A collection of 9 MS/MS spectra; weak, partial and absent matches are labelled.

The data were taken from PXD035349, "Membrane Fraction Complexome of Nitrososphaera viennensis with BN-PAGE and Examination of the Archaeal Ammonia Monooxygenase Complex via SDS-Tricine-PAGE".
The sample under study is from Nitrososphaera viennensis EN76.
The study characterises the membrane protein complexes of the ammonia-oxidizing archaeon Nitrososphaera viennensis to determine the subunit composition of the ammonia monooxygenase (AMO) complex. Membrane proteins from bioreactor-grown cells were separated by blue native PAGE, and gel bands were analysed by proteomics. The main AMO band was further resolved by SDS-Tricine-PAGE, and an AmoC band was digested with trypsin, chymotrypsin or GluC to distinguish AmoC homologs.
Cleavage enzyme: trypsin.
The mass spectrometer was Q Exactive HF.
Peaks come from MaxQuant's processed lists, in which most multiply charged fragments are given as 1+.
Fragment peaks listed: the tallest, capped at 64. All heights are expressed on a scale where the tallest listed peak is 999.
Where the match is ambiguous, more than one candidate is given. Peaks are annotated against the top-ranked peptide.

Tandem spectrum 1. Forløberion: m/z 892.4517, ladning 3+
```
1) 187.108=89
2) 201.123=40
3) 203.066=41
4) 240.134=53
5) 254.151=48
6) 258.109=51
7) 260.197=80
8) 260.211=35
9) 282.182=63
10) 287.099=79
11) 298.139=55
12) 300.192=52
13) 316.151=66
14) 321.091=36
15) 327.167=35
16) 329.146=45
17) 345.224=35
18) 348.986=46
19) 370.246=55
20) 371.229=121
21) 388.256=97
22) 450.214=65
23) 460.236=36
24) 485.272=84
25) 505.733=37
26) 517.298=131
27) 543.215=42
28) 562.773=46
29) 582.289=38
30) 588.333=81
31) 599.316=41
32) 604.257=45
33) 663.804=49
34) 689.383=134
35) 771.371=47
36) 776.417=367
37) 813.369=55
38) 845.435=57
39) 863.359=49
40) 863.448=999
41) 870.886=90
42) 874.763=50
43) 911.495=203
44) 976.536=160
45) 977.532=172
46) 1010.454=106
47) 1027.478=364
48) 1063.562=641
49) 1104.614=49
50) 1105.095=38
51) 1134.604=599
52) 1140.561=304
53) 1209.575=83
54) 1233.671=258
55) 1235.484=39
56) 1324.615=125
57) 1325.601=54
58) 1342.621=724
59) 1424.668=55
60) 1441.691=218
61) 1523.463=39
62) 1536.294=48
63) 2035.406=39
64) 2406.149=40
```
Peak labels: 260.197 y2 | 388.256 y3 | 517.298 y4 | 588.333 y5 | 689.383 y6 | 776.417 y7 | 863.448 y8 | 976.536 y9 | 1063.562 y10 | 1134.604 y11 | 1233.671 y12 | 187.108 b2 | 300.192 b3 | 371.229 b4 | 485.272 b5 | 599.316 b6 | 771.371 b8 | 1027.478 b10 | 1140.561 b11 | 1342.621 b13 | 1441.691 b14 | 370.246 y3-H2O | 845.435 y8-H2O | 282.182 b3-H2O | 582.289 b6-NH3 | 1010.454 b10-NH3 | 1324.615 b13-H2O | 1325.601 b13-NH3 | 1424.668 b14-NH3 | 201.123 int. SL | 203.066 int. SD | 258.109 int. EQ | 287.099 int. NGD | 298.139 int. LSD-H2O | 316.151 int. LSD | 329.146 int. AEQ | 977.532 y9 isotope
Putative peptide: VSLANNGDQQLSDVVASISSTAEQIK via the M+1 peak
How sure: 90%
Close rivals: none found

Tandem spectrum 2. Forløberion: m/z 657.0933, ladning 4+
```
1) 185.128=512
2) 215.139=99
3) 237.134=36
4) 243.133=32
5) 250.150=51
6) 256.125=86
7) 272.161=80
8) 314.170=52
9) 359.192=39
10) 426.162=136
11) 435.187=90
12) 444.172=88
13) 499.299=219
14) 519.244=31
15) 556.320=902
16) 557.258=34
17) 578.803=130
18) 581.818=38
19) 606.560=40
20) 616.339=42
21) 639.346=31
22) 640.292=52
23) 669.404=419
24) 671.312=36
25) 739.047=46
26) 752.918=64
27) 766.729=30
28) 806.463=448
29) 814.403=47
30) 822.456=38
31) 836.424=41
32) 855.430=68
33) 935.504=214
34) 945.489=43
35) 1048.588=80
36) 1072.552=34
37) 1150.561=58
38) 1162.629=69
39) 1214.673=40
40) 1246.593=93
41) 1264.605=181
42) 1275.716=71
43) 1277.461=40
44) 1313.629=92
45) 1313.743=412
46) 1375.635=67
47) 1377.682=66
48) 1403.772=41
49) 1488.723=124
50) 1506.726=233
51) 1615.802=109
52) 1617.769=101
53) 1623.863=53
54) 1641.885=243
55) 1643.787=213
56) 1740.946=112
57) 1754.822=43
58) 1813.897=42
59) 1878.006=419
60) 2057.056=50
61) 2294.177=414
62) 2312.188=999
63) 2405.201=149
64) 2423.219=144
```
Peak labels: 499.299 y5 | 250.150 y5++ | 556.320 y6 | 669.404 y7 | 806.463 y8 | 935.504 y9 | 1048.588 y10 | 1162.629 y11 | 581.818 y11++ | 1275.716 y12 | 1403.772 y13 | 752.918 y14++ | 1641.885 y15 | 1740.946 y16 | 1878.006 y17 | 2312.188 y21 | 578.803 y21++++ | 185.128 b2 | 314.170 b3 | 1623.863 y15-H2O | 2294.177 y21-H2O | 2423.219 y22-H2O | 215.139 int. LE-CO | 237.134 int. HV | 243.133 int. LE | 435.187 int. P(+15.99)GTY | 671.312 int. P(+15.99)GTYHV
Putative peptide: ALEP(+15.99)GTYHVHTQLNIEHIGPGLGR
How sure: 70%
Close rivals: none found

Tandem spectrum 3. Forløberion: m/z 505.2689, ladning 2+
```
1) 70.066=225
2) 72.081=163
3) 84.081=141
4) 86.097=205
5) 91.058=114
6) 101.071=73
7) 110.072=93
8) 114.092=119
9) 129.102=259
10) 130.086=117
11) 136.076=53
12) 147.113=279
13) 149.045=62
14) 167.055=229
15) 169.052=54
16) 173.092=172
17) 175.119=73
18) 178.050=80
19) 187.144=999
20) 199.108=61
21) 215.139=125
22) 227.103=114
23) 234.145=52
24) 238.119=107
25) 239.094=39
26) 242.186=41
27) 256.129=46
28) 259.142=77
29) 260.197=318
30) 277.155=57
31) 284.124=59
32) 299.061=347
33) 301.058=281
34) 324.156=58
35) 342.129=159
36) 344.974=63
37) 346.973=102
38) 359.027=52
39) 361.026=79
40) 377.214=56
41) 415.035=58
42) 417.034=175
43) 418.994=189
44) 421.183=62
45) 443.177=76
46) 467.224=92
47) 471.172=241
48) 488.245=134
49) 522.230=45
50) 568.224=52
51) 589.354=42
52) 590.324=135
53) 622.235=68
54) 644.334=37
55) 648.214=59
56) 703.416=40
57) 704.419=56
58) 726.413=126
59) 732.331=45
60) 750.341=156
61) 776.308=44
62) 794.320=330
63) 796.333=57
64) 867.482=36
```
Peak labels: 147.113 y1 | 260.197 y2 | 589.354 y5 | 726.413 y6 | 284.124 b2 | 421.183 b3 | 522.230 b4 | 750.341 b6 | 129.102 y1-H2O | 130.086 y1-NH3 | 242.186 y2-H2O | 732.331 b6-H2O | 256.129 a2 | 84.081 immonium K-NH3 | 86.097 immonium L/I | 101.071 immonium Q | 110.072 immonium H
Putative peptide: (+26.02)-EQHTLDIK
How sure: 85%
Close rivals: none found

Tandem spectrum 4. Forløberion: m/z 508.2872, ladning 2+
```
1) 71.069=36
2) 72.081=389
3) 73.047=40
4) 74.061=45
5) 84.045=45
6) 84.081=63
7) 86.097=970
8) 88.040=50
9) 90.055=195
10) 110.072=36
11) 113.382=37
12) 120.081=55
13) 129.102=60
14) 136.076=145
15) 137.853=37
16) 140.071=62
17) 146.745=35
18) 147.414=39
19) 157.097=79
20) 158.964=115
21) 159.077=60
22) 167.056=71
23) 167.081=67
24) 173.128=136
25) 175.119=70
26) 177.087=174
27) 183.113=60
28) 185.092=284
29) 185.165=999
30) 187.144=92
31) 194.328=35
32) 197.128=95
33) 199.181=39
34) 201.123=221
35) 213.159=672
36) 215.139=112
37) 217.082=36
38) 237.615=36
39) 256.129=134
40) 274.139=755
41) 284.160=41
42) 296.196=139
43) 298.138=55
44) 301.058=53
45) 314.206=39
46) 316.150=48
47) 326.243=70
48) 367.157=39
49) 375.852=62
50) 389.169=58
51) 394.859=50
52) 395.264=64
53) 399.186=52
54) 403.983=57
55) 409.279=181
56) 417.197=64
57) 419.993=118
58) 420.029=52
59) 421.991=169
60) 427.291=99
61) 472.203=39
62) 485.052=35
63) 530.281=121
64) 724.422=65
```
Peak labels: 90.055 y1 | 177.087 y2 | 274.139 y3 | 389.169 y4 | 213.159 b2 | 326.243 b3 | 427.291 b4 | 159.077 y2-H2O | 256.129 y3-H2O | 472.203 y5-H2O | 409.279 b4-H2O | 724.422 b7-H2O | 185.165 a2 | 157.097 int. PS-CO | 167.081 int. PS-H2O | 173.128 int. TV-CO | 183.113 int. TV-H2O | 185.092 int. PS | 187.144 int. LT-CO | 197.128 int. LT-H2O | 201.123 int. TV | 215.139 int. LT | 217.082 int. TD | 296.196 int. LTV-H2O | 298.138 int. VTD-H2O | 314.206 int. LTV | 316.150 int. VTD | 417.197 int. TVTD | 72.081 immonium V | 74.061 immonium T | 86.097 immonium L/I | 88.040 immonium D
Putative peptide: VILTVTDPSA
How sure: 99%
Close rivals: none found

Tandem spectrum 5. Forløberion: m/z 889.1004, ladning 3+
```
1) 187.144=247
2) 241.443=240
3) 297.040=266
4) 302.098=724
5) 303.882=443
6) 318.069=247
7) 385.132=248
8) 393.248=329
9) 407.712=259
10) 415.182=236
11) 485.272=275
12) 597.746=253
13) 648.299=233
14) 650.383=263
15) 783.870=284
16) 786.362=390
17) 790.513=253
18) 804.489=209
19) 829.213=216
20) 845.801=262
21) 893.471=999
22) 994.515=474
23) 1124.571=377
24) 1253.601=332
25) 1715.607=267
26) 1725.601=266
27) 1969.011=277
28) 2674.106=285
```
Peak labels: 393.248 y3 | 650.383 y6 | 893.471 y9 | 994.515 y10 | 302.098 b3 | 415.182 b4 | 786.362 b9
Putative peptide: N(+0.98)DAITGGGVLTINDAEETGADTGVFVK
How sure: 85%
Close rivals: none found

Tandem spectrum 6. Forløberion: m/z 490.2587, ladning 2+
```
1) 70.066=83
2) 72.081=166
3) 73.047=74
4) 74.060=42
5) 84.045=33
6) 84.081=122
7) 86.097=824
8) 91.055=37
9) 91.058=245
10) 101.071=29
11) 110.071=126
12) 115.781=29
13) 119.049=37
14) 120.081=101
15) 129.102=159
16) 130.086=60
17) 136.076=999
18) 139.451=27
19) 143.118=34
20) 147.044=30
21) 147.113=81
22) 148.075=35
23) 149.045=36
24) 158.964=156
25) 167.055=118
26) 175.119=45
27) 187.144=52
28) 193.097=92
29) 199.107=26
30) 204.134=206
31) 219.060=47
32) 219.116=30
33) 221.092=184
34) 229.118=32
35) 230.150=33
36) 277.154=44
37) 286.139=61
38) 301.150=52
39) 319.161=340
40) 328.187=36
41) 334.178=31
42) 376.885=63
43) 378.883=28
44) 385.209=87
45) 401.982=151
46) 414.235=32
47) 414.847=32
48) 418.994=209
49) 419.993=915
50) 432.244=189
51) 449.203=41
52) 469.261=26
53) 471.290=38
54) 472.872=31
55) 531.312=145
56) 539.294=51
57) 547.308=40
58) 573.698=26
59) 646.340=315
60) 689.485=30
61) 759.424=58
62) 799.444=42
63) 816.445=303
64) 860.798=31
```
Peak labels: 147.113 y1 | 204.134 y2 | 319.161 y3 | 432.244 y4 | 531.312 y5 | 646.340 y6 | 759.424 y7 | 816.445 y8 | 221.092 b2 | 334.178 b3 | 449.203 b4 | 129.102 y1-H2O | 130.086 y1-NH3 | 301.150 y3-H2O | 414.235 y4-H2O | 193.097 a2 | 229.118 int. ID | 286.139 int. GID | 328.187 int. IDV | 385.209 int. GIDV | 72.081 immonium V | 84.081 immonium K-NH3 | 86.097 immonium L/I | 136.076 immonium Y
Putative peptide: YGIDVIN(+0.98)GK
How sure: 99%
Close rivals: none found

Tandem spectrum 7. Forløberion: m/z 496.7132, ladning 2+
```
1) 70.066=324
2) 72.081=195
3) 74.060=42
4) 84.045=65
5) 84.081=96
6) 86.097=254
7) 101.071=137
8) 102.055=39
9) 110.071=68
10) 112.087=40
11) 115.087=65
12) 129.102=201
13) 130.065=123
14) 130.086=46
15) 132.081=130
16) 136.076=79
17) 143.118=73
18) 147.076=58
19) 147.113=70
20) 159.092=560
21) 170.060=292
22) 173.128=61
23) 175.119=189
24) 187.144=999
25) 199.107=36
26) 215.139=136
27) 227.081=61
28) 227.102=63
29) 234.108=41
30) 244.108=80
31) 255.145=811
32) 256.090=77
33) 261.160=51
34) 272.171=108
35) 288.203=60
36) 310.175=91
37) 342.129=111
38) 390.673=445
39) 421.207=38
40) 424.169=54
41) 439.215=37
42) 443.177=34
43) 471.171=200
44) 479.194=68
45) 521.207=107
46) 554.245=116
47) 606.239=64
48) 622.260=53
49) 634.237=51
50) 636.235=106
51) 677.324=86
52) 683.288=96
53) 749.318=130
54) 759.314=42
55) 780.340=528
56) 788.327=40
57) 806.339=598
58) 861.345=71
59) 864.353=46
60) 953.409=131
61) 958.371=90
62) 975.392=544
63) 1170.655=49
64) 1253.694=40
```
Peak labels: 147.076 y1 | 234.108 y2 | 636.235 y5 | 749.318 y6 | 806.339 y7 | 244.108 b2 | 622.260 b5 | 759.314 b6 | 788.327 y7-H2O | 84.045 immonium Q-NH3 | 86.097 immonium L/I | 101.071 immonium Q | 110.071 immonium H | 159.092 immonium W
Putative peptide: WGLDQHSQ with a sodium ion in place of a proton (+21.982 Da) (unlocalised)
How sure: 75%
Close rivals: none found

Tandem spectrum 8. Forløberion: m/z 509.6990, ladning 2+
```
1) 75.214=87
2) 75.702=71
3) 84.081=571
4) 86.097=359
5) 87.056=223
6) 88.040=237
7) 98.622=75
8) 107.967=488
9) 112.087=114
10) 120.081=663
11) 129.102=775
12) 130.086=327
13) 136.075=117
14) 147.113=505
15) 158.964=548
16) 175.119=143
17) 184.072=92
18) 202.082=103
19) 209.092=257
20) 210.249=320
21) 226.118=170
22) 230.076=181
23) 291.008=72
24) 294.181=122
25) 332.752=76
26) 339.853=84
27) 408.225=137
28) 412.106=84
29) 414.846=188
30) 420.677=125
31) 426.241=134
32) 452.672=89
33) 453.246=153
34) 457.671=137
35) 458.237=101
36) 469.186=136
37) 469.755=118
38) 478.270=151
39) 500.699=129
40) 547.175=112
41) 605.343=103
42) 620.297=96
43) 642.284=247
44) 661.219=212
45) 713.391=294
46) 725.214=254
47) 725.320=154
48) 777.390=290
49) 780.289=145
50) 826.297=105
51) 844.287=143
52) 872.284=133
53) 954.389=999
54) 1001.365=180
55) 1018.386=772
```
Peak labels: 147.113 y1 | 294.181 y2 | 408.225 y3 | 642.284 y5 | 452.672 y7++ | 230.076 b2 | 725.214 b6 | 872.284 b7 | 129.102 y1-H2O | 130.086 y1-NH3 | 725.320 y6-CH4SO | 420.677 y7-CH4SO++ | 547.175 b5-CH4SO | 661.219 b6-CH4SO | 87.056 a1 | 202.082 a2 | 844.287 a7 | 1018.386 p | 84.081 immonium K-NH3 | 88.040 immonium D | 120.081 immonium F
Putative peptide: NDM(+15.99)PDNFK + a sodium ion in place of a proton (+21.982 Da) (site open)
How sure: 90%
Close rivals: none found

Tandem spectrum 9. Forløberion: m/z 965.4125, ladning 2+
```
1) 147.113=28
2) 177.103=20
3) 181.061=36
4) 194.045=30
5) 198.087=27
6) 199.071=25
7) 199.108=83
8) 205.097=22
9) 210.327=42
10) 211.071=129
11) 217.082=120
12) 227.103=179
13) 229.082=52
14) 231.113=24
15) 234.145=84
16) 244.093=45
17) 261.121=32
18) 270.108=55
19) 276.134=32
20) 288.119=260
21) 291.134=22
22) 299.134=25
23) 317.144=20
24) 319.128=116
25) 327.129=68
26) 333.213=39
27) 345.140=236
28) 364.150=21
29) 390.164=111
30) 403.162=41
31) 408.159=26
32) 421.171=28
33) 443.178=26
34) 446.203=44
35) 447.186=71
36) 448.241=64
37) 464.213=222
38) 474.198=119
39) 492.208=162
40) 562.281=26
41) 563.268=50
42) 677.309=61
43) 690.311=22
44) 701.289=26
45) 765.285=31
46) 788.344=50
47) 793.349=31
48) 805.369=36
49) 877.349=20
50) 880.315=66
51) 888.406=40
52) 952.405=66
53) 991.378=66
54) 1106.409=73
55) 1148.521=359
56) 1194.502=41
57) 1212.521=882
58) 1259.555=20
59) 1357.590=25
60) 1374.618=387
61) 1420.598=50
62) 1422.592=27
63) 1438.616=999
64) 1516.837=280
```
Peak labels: 147.113 y1 | 234.145 y2 | 333.213 y3 | 448.241 y4 | 563.268 y5 | 677.309 y6 | 805.369 y7 | 952.405 y8 | 1212.521 y10 | 1438.616 y12 | 793.349 y13++ | 217.082 b2 | 288.119 b3 | 345.140 b4 | 492.208 b5 | 788.344 y7-NH3 | 888.406 y8-CH4SO | 1148.521 y10-CH4SO | 1194.502 y10-H2O | 1374.618 y12-CH4SO | 1420.598 y12-H2O | 199.071 b2-H2O | 270.108 b3-H2O | 327.129 b4-H2O | 474.198 b5-H2O | 317.144 a4 | 464.213 a5 | 177.103 int. GF-CO | 199.108 int. PE-CO | 205.097 int. GF | 227.103 int. PE | 244.093 int. DAG | 276.134 int. AGF | 390.164 int. EPY | 408.159 int. PYM(+15.99) | 765.285 int. PYM(+15.99)QNN(+0.98)
Putative peptide: TDAGFPEPYM(+15.99)QNN(+0.98)DVSK
How sure: 80%
Close rivals: TDAGFPEPYM(+15.99)QN(+0.98)NDVSK, 15%
The fragments leave the site open.